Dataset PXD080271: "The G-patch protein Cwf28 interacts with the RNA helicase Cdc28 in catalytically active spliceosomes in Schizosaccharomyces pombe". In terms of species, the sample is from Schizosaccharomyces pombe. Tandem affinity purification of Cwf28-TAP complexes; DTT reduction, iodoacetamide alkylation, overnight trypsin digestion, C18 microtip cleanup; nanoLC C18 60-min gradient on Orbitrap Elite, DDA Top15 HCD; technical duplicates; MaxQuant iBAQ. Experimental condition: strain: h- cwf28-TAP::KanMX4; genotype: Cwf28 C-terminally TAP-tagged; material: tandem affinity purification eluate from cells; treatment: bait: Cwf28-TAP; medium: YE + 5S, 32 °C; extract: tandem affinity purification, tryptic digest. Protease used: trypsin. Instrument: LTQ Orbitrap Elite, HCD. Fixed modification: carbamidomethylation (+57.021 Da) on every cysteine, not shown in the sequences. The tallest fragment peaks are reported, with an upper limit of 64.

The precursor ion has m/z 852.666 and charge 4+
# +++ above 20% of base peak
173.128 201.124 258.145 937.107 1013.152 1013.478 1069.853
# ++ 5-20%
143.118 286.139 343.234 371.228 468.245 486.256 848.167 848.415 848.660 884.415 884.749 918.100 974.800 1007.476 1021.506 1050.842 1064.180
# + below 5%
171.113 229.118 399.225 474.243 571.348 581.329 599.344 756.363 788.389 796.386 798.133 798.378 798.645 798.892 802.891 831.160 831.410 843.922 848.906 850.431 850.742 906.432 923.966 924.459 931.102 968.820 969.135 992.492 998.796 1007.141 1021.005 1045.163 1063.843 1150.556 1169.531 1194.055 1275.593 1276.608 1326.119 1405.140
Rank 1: SIGIDLGTTYSCVGHFSNNRVEIIANDQGNR - 99%
Molecular formula: C143H227N45O50S
Monoisotopic mass: 3406.6324 Da
Bond coverage: 15 of 30
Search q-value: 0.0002
Peaks accounted for: 143.118 is internal IG-CO, 171.113 is internal IG, 173.128 is a2, 201.124 is b2, 229.118 is internal ID, 258.145 is b3, 286.139 is internal GID, 343.234 is a4, 371.228 is b4, 399.225 is internal IGID, 468.245 is b5-H2O, 474.243 is y4, 486.256 is b5, 571.348 is a6, 581.329 is b6-H2O, 599.344 is b6, 796.386 is y21+++, 848.167 is precursor-H2O++++, 848.415 is precursor-NH3++++, 848.660 is precursor-NH3++++ isotope, 848.906 is precursor-NH3++++ 2nd isotope, 850.431 is y15++, 850.742 is y22+++, 884.415 is y23+++, 884.749 is y23+++ isotope, 918.100 is y24+++, 923.966 is y16++, 924.459 is y16++ isotope, 937.107 is y25+++, 974.800 is y26+++, 992.492 is y17++, 1013.152 is y27+++, 1013.478 is y27+++ isotope, 1021.005 is y18++, 1021.506 is b10, 1050.842 is y28+++, 1069.853 is y29+++, 1150.556 is y20++, 1194.055 is y21++, 1275.593 is y22++, 1326.119 is y23++, 1405.140 is y25++